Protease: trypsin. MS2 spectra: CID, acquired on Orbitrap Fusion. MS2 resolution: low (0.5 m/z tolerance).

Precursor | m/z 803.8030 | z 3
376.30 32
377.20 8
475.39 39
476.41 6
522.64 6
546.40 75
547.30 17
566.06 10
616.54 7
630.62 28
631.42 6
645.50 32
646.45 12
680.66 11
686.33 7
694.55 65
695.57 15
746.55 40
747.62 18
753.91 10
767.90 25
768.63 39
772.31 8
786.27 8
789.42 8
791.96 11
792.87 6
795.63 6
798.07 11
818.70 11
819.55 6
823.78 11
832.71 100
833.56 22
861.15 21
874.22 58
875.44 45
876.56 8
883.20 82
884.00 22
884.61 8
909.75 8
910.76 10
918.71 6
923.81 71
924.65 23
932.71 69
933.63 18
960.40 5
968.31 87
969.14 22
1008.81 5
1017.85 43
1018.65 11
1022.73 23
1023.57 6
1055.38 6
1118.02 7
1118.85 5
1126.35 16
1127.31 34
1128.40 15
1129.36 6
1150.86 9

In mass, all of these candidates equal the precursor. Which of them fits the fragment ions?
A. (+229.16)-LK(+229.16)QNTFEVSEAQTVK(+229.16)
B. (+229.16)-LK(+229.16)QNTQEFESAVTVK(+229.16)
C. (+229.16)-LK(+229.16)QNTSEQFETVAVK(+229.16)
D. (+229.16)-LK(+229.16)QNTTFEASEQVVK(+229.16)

Candidate C. Looking at matched b and y ions, we get 6 for A, 9 for B, 18 for C and 9 for D.

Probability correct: 99%
Explained peaks: y(1) = 376.30, y(1) isotope = 377.20, y(2) = 475.39, y(2) isotope = 476.41, y(3) = 546.40, y(3) isotope = 547.30, b(6) 2+ = 566.06, b(7) 2+ = 630.62, y(4) = 645.50, y(4) isotope = 646.45, b(8) 2+ = 694.55, y(5) = 746.55, y(5) isotope = 747.62, b(9) 2+ = 767.90, precursor-H2O 3+ = 798.07, b(10) 2+ = 832.71, b(11)-H2O 2+ = 874.22, b(11) 2+ = 883.20, b(12) 2+ = 932.71, b(13) 2+ = 968.31, b(14) 2+ = 1017.85, y(7) = 1022.73, y(7) isotope = 1023.57, y(8) = 1150.86